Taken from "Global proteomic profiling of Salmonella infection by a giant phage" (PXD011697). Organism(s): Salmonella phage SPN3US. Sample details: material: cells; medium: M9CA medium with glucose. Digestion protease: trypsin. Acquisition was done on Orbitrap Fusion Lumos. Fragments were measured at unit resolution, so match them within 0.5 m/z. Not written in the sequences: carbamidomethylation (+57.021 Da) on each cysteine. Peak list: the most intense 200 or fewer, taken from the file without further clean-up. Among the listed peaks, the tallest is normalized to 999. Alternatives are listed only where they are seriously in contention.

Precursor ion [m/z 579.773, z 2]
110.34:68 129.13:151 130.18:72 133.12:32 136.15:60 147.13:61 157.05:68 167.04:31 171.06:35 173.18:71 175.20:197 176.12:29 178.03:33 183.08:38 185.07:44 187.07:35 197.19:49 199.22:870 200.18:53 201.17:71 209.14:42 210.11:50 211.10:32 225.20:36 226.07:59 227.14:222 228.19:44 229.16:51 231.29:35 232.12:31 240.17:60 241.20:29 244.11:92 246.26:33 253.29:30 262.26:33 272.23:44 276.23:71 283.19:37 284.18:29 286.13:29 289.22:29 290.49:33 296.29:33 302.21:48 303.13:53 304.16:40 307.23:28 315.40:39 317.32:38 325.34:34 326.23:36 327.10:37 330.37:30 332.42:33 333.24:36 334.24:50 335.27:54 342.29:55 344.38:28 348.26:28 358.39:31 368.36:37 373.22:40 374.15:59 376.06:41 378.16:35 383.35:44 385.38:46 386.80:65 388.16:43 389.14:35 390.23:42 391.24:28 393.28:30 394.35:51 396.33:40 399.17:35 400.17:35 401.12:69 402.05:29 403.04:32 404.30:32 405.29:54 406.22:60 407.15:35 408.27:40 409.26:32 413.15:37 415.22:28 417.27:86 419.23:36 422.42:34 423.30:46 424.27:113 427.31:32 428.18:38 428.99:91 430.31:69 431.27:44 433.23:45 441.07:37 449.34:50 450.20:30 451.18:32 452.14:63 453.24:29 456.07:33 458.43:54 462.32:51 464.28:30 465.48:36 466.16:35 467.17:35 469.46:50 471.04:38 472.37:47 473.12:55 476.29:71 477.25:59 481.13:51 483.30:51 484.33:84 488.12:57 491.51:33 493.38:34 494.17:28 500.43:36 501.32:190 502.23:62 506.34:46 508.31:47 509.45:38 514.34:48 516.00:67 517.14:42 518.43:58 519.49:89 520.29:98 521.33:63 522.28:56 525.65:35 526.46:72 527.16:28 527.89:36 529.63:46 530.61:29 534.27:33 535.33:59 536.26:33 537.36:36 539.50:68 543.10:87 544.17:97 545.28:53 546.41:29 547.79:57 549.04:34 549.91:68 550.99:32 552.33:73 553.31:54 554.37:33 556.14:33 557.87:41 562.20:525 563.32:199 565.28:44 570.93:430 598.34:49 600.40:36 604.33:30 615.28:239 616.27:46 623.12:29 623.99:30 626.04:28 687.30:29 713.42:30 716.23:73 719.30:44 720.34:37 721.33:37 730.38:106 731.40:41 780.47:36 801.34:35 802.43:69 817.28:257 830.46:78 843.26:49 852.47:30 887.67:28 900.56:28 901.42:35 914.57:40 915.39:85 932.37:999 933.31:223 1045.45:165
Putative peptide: IIDSDNPNDR
Certainty: 99%
PTMs: none
Theoretical neutral mass: 1157.5313 Da
Matched intensity: 34%
Cleavages seen: 7 of 9
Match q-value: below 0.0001
Species: Salmonella phage
Precursor neutral mass: 1157.531 Da
Residues whose order the peaks leave open: P7-D9
What each peak is: y1 (175.20) | a2 (199.22) | b2 (227.14) | b3 (342.29) | b4 (428.99) | y4-17 (484.33) | y4 (501.32) | y4+i (502.23) | b5 (544.17) | parent-18^2 (570.93) | y5 (615.28) | y5+i (616.27) | y6 (730.38) | y6+i (731.40) | y7 (817.28) | y8-17 (915.39) | y8 (932.37) | y8+i (933.31) | y9 (1045.45)